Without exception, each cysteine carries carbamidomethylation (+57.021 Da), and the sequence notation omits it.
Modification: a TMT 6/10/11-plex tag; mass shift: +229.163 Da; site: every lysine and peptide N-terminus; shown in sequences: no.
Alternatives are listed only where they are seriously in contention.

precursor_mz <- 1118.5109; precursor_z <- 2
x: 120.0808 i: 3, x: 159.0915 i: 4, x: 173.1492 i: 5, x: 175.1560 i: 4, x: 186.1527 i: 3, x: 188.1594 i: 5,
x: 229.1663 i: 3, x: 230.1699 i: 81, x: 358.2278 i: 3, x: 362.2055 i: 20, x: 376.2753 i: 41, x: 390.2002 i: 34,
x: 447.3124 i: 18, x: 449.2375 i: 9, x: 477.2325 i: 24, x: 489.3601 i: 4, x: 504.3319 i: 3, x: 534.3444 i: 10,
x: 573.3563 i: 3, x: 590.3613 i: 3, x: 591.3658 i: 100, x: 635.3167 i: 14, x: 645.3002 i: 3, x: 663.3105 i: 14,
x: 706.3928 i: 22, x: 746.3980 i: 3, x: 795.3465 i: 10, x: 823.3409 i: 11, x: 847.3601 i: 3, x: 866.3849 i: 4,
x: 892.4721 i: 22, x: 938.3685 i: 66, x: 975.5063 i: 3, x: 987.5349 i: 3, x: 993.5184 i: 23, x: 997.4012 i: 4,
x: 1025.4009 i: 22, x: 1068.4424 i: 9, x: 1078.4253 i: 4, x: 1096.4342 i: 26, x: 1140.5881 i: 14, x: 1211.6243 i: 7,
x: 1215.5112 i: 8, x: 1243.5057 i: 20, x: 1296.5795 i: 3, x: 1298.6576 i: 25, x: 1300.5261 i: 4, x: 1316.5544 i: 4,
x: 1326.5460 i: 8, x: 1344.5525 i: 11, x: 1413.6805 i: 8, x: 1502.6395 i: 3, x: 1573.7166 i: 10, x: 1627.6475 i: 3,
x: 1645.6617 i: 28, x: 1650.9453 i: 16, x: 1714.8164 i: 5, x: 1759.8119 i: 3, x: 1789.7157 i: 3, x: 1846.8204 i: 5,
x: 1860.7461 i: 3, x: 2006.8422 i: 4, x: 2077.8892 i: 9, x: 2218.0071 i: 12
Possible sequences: {"CSWCDSAFTWDGSAK": "99%"}
Formula: C92[13C]8H144N22[15N]2O30S2 | Precursor mass error: -2.6 ppm | Bond coverage: 14 of 14 | Species: Staphylococcus aureus | Observed mass: 2235.007 Da | Stretches of unproven order: none
Marked peaks:
  120.0808 immonium F
  159.0915 immonium W
  230.1699 intact tag
  362.2055 a1
  376.2753 y1
  390.2002 b1
  447.3124 y2
  449.2375 a2
  477.2325 b2
  534.3444 y3
  573.3563 y4-H2O
  591.3658 y4
  635.3167 a3
  645.3002 b3-H2O
  663.3105 b3
  706.3928 y5
  795.3465 a4
  823.3409 b4
  892.4721 y6
  938.3685 b5
  975.5063 y7-H2O
  993.5184 y7
  997.4012 a6
  1025.4009 b6
  1068.4424 a7
  1078.4253 b7-H2O
  1096.4342 b7
  1140.5881 y8
  1211.6243 y9
  1215.5112 a8
  1243.5057 b8
  1298.6576 y10
  1316.5544 a9
  1326.5460 b9-H2O
  1344.5525 b9
  1413.6805 y11
  1573.7166 y12
  1627.6475 b11-H2O
  1645.6617 b11
  1789.7157 b13
  1846.8204 y14
  1860.7461 b14

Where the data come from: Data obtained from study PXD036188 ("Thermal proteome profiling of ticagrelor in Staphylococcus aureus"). The sample material stems from Staphylococcus aureus. Experimental condition: tmt mix: ticagrelor doses and temperatures (2D thermal proteome profiling). For digestion, trypsin was used. The instrument in this experiment was Q Exactive.